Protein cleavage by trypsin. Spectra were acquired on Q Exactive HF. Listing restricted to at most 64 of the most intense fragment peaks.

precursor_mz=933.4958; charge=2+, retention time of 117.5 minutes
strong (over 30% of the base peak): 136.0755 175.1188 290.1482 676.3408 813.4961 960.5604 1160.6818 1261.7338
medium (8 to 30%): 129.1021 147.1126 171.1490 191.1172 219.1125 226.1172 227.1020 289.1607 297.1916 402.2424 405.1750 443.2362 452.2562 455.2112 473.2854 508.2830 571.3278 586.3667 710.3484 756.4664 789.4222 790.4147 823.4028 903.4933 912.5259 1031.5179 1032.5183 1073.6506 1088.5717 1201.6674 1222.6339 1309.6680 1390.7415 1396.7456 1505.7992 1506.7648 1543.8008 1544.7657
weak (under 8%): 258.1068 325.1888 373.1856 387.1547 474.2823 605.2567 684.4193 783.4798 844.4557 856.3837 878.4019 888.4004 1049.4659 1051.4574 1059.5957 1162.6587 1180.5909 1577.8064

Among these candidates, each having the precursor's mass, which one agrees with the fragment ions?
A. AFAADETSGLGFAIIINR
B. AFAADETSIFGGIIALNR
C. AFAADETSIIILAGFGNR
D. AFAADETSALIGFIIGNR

Which one? B, AFAADETSIFGGIIALNR.

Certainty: very high, 99%
What each peak is:
  175.1188 y1
  191.1172 a2
  219.1125 b2
  258.1068 int. AAD
  289.1607 y2
  290.1482 b3
  402.2424 y3
  405.1750 int. FAAD
  473.2854 y4
  586.3667 y5
  605.2567 b6
  756.4664 y7
  813.4961 y8
  888.4004 b9-18
  960.5604 y9
  1073.6506 y10
  1160.6818 y11
  1261.7338 y12
  1390.7415 y13
  1505.7992 y14
  1577.8064 b16